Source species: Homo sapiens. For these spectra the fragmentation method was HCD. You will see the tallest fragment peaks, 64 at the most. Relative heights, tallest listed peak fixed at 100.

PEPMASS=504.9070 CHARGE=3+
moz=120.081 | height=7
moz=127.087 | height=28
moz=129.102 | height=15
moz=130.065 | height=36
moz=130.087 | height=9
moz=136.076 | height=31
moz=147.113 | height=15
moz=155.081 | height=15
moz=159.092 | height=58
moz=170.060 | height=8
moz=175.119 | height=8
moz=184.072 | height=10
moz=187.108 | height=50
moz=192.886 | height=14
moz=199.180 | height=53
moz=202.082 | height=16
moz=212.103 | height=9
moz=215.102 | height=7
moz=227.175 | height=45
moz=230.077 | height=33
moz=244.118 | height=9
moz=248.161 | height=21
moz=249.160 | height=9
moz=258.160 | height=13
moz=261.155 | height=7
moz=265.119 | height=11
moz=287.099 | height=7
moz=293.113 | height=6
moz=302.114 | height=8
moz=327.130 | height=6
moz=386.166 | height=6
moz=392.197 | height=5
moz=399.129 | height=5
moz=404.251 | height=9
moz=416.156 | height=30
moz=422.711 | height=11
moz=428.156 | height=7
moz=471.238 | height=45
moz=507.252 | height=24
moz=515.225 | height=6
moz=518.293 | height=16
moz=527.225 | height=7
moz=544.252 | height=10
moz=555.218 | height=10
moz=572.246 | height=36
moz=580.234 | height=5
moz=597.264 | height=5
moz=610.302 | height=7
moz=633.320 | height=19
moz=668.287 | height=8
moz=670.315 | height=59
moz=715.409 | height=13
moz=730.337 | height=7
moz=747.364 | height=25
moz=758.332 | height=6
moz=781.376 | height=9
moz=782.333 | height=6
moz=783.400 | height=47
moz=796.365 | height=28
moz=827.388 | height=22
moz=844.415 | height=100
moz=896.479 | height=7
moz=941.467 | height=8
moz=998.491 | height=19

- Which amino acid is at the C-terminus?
  Lysine, i.e. K.

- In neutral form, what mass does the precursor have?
  1511.699 Da, found by subtracting 1.00728 from the m/z and multiplying the difference by 3.

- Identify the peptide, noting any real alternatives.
  NDWVGPPNDNGVTK
How sure: high
Competing matches: -

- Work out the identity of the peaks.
  m/z 147.113: y1
m/z 248.161: y2
m/z 404.251: y4
m/z 518.293: y5
m/z 633.320: y6
m/z 747.364: y7
m/z 844.415: y8
m/z 422.711: y8++
m/z 941.467: y9
m/z 471.238: y9++
m/z 998.491: y10
m/z 230.077: b2
m/z 416.156: b3
m/z 515.225: b4
m/z 572.246: b5
m/z 129.102: y1-H2O
m/z 130.087: y1-NH3
m/z 730.337: y7-NH3
m/z 827.388: y8-NH3
m/z 399.129: b3-NH3
m/z 555.218: b5-NH3
m/z 202.082: a2
m/z 544.252: a5
m/z 127.087: int(GP-CO)
m/z 155.081: int(GP)
m/z 212.103: int(PN)
m/z 287.099: int(DNG)
m/z 302.114: int(DW)
m/z 327.130: int(PND)
m/z 386.166: int(DNGV)
m/z 597.264: int(PNDNGV)
m/z 159.092: W immonium